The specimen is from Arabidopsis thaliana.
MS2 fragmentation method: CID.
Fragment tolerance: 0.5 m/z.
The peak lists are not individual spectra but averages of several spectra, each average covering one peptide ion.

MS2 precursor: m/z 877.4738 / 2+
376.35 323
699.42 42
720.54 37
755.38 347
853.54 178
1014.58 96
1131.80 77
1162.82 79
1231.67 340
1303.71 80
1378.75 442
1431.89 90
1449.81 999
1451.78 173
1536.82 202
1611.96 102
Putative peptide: [iTRAQ8plex]-AFTVQ[Deamidated]FGSC[Carbamidomethyl]K[iTRAQ8plex] - 90%
Elemental formula: C65[13C]14H124N18[15N]2O22S | Calculated mass: 1752.9330 Da | Species: Arabidopsis thaliana | Order not shown by the fragments: T3-F6, G7-C9
What each peak is: 755.38 [y4], 1231.67 [y8], 1378.75 [y9 +F], 376.35 [b1 +[iTRAQ8plex]-A], 1303.71 [b9], 1014.58 [y6-NH3]